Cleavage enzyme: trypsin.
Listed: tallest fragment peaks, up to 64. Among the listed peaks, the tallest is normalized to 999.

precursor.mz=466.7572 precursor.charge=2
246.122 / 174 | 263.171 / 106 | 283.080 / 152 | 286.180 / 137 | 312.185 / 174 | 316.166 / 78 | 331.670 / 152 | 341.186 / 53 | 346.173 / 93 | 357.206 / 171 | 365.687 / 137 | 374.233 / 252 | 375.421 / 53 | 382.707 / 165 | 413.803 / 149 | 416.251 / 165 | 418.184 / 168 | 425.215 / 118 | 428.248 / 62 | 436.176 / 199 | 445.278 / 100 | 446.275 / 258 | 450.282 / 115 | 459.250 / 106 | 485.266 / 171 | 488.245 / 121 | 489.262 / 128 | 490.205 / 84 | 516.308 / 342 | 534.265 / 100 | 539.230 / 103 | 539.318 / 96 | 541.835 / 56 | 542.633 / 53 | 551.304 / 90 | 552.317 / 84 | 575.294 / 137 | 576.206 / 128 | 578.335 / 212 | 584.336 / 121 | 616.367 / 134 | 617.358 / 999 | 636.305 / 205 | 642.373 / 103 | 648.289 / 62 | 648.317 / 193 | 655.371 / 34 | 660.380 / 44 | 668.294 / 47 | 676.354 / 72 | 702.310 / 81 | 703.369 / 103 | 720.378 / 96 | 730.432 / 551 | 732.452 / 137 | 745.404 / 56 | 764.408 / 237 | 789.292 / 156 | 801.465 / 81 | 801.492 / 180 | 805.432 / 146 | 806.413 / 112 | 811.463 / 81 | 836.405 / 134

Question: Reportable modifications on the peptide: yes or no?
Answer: No reportable modification.

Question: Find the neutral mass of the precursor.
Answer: Applying (m/z − 1.00728) × 2 yields 931.500 Da.

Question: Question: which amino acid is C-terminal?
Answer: K, that is, lysine.

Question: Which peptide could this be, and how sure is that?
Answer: MAITAAQVK - 90%

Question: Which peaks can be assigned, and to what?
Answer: [(617.358, "y6"), (730.432, "y7"), (516.308, "y5"), (374.233, "y3"), (801.492, "y8"), (357.206, "y3-NH3"), (488.245, "b5"), (445.278, "y4"), (316.166, "b3"), (428.248, "y4-NH3")]